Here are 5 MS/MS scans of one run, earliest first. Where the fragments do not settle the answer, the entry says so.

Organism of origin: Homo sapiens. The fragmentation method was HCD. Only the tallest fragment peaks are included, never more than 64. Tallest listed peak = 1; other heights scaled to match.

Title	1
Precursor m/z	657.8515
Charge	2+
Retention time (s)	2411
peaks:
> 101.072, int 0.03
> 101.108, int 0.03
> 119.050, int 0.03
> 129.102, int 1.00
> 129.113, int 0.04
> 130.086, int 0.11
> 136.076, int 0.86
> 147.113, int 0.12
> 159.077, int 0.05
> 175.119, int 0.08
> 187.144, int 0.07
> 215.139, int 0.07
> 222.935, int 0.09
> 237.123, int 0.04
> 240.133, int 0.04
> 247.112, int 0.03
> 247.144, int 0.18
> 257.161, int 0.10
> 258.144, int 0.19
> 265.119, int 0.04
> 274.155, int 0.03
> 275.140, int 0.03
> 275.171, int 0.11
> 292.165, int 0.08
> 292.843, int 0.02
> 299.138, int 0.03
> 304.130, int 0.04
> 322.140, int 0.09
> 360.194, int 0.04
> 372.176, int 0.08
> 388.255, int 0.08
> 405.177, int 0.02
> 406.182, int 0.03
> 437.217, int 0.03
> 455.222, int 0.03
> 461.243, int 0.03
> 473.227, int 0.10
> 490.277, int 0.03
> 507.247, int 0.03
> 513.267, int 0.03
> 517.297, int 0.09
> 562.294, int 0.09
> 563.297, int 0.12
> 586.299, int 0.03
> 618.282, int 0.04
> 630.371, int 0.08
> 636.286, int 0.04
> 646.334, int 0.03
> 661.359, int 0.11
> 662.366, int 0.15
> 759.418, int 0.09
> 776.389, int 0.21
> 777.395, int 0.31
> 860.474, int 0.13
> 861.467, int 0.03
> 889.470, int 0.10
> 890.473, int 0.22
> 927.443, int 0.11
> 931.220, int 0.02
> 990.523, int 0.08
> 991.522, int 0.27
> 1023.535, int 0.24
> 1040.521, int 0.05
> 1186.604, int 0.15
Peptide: KYYTLEEIQK
Conf.: 99%
Runners-up: -
Elemental formula: C61H95N13O19; Monoisotopic mass: 1313.6867 Da; Matched intensity: 56%
Ion assignments:
147.113 y(1)
275.171 y(2)
388.255 y(3)
517.297 y(4)
646.334 y(5)
759.418 y(6)
860.474 y(7)
1023.535 y(8)
1186.604 y(9)
292.165 b(2)
927.443 b(7)
1040.521 b(8)
129.102 y(1)-H2O
130.086 y(1)-NH3
257.161 y(2)-H2O
258.144 y(2)-NH3
274.155 b(2)-H2O
275.140 b(2)-NH3
437.217 b(3)-H2O
101.108 a(1)
372.176 internal LEE
473.227 internal TLEE
507.247 internal YTLE
101.072 imm Q
136.076 imm Y

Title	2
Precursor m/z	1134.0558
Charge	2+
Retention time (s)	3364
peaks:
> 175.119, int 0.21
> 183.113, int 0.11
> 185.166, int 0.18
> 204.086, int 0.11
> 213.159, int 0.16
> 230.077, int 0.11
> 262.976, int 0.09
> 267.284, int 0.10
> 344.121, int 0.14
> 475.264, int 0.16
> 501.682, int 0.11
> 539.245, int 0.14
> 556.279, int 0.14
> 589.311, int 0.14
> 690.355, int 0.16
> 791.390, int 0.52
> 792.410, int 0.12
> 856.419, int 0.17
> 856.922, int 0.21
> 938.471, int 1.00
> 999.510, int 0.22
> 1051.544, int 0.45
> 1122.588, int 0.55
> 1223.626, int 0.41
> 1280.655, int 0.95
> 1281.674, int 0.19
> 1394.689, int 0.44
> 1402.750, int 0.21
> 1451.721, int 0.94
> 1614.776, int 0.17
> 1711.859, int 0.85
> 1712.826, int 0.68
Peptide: IVN[+0.9840]NNPYGNGTAIFTTNGATAR
Conf.: 55%
Runners-up: IVNN[+0.9840]NPYGNGTAIFTTNGATAR (25%); IVNNN[+0.9840]PYGNGTAIFTTNGATAR (15%)
The peaks do not settle the modification site.
Ion assignments, taking the likeliest candidate:
175.119 y(1)
475.264 y(5)
589.311 y(6)
690.355 y(7)
791.390 y(8)
938.471 y(9)
1051.544 y(10)
1122.588 y(11)
1223.626 y(12)
1280.655 y(13)
1394.689 y(14)
1451.721 y(15)
1614.776 y(16)
1711.859 y(17)
856.419 y(17)^2
213.159 b(2)
556.279 b(5)
539.245 b(5)-NH3
185.166 a(2)
230.077 internal N[+0.9840]N
344.121 internal N[+0.9840]NN
856.922 y(17)^2 isotope

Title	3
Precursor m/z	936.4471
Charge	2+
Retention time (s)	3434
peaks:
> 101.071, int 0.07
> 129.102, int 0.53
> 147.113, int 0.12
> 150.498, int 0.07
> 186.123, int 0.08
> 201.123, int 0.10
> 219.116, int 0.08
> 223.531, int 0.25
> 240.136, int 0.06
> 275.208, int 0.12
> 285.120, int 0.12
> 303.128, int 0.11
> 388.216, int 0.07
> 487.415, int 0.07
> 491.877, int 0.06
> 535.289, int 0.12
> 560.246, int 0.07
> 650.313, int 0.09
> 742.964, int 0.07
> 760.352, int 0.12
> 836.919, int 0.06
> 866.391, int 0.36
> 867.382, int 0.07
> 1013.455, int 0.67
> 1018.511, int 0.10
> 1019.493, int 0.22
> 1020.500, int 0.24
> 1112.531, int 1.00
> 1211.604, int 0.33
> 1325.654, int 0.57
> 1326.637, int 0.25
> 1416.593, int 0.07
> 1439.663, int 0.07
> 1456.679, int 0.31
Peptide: LSGSAMNVVFSEDEMKK
Conf.: 99%
Runners-up: -
Elemental formula: C79H130N20O28S2; Monoisotopic mass: 1870.8805 Da; Matched intensity: 70%
Ion assignments:
147.113 y(1)
275.208 y(2)
535.289 y(4)
650.313 y(5)
866.391 y(7)
1013.455 y(8)
1112.531 y(9)
1211.604 y(10)
1325.654 y(11)
1456.679 y(12)
201.123 b(2)
760.352 b(8)
129.102 y(1)-H2O
1439.663 y(12)-NH3
240.136 b(3)-H2O
303.128 internal SGSA

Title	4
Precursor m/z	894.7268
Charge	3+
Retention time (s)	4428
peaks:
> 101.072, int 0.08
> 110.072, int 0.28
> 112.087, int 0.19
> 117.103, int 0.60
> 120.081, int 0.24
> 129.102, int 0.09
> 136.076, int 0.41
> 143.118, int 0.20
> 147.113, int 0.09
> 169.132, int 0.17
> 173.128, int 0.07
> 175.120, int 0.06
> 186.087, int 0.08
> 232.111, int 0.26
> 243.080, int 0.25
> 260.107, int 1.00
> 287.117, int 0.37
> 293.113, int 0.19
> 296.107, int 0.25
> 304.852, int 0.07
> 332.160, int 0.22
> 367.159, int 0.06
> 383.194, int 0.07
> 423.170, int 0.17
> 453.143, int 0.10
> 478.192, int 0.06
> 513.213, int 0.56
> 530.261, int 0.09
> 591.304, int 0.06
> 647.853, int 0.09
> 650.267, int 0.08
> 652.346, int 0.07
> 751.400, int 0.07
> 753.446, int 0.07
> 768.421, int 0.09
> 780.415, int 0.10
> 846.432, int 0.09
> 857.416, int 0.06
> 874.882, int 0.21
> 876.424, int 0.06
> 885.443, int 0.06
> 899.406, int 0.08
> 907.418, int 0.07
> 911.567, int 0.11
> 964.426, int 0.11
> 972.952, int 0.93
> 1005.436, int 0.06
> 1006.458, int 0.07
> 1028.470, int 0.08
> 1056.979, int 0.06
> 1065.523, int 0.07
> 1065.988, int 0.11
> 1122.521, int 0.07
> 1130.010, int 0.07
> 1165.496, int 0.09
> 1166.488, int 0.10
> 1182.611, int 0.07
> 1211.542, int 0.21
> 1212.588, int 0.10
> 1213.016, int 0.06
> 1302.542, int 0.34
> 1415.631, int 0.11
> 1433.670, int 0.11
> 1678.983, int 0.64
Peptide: VC[+57.0215]YEGQPVGEFIHC[+57.0215]LQNHPEHM isolated at M+1
Conf.: 90%
Runners-up: -
Elemental formula: C116H169N33O35S3; Monoisotopic mass: 2680.1621 Da; Matched intensity: 56%
Ion assignments:
287.117 y(2)
513.213 y(4)
650.267 y(5)
1165.496 y(9)
1302.542 y(10)
1415.631 y(11)
874.882 y(14)^2
972.952 y(16)^2
1130.010 y(19)^2
1211.542 y(20)^2
260.107 b(2)
423.170 b(3)
964.426 y(16)-NH3^2
1028.470 y(17)-NH3^2
1056.979 y(18)-NH3^2
232.111 a(2)
186.087 internal GQ
293.113 internal YE
383.194 internal PVGE
453.143 internal C[+57.0215]YE
478.192 internal YEGQ
530.261 internal PVGEF
101.072 imm Q
110.072 imm H
120.081 imm F
136.076 imm Y

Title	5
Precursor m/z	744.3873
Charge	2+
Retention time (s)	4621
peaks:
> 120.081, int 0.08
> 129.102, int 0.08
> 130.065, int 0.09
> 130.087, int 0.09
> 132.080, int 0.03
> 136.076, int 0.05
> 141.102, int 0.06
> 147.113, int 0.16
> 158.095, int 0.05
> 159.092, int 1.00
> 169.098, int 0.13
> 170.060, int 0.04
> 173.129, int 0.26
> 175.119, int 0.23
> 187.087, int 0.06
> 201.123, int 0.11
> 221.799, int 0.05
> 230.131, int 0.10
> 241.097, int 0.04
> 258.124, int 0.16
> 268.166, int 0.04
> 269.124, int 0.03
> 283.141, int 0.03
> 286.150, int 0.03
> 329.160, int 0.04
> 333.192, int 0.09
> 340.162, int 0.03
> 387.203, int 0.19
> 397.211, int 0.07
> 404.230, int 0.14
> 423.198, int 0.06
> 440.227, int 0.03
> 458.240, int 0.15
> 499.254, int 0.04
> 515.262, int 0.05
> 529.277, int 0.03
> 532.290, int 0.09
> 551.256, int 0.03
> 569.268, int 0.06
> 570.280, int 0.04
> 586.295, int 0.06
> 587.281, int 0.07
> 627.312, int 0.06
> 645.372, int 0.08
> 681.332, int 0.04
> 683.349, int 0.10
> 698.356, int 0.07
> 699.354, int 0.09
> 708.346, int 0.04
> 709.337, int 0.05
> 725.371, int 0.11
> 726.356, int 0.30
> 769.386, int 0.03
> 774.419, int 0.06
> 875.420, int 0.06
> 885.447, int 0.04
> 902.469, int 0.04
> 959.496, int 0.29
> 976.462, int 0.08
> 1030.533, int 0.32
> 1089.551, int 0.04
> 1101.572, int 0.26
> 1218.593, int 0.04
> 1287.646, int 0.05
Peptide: SLWAAGQELQAWK
Conf.: 99%
Runners-up: -
Elemental formula: C69H102N18O19; Monoisotopic mass: 1486.7569 Da; Matched intensity: 62%
Ion assignments:
147.113 y(1)
333.192 y(2)
404.230 y(3)
532.290 y(4)
645.372 y(5)
774.419 y(6)
902.469 y(7)
959.496 y(8)
1030.533 y(9)
1101.572 y(10)
1287.646 y(11)
201.123 b(2)
387.203 b(3)
458.240 b(4)
529.277 b(5)
586.295 b(6)
129.102 y(1)-H2O
130.087 y(1)-NH3
515.262 y(4)-NH3
885.447 y(7)-NH3
440.227 b(4)-H2O
173.129 a(2)
230.131 internal WA-CO
258.124 internal WA
329.160 internal WAA
499.254 internal QELQ
159.092 imm W